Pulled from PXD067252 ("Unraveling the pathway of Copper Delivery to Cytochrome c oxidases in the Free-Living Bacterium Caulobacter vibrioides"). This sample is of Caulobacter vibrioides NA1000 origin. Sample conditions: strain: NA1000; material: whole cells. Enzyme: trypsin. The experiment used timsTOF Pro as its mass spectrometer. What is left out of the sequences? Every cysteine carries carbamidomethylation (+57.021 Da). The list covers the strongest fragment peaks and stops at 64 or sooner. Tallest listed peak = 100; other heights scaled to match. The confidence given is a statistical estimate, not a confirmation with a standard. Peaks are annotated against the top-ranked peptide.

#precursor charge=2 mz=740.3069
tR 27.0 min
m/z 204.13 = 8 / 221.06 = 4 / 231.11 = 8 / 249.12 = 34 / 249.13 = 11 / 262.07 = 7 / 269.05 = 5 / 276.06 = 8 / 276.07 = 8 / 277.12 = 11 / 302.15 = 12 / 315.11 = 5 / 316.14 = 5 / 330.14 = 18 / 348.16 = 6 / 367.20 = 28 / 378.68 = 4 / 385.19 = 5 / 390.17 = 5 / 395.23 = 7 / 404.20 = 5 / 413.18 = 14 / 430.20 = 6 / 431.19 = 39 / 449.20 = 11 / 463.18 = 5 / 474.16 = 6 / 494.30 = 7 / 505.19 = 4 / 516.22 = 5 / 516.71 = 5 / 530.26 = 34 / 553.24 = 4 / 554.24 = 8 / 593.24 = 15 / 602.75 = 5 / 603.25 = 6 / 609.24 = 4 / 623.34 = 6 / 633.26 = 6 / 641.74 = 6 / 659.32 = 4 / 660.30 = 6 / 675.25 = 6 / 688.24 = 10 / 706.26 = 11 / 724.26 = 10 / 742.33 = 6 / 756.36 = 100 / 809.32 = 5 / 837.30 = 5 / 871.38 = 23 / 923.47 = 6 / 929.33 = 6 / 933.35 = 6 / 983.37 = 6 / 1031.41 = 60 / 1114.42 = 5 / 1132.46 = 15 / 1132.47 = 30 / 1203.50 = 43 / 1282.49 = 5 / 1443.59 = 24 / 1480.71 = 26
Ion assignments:
204.13 → y2+
367.20 → y3+
530.26 → y4+
756.36 → y6+
378.68 → y6++
871.38 → y7+
1031.41 → y8+
516.22 → y8++
1132.46 → y9+
1203.50 → y10+
277.12 → b2+
348.16 → b3+
449.20 → b4+
609.24 → b5+
724.26 → b6+
593.24 → y10-H2O++
330.14 → b3-H2O+
431.19 → b4-H2O+
706.26 → b6-H2O+
249.12 → a2+
390.17 → internal-PEY
474.16 → internal-TCDP
505.19 → internal-DPEY
Best candidate: EFATCDPEYYGK - 99%
Calculated mass: 1478.6024 Da
Mass error: -2.1 ppm
Explained intensity: 61%
Cleavages seen: 8 of 11
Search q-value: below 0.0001
Protein: Leucine--tRNA ligase (leuS, B8GW27)
Location: 124-135
Measured neutral mass: 1478.599 Da
Order not fixed by the main ion series: E1-F2, P7-E8, G11-K12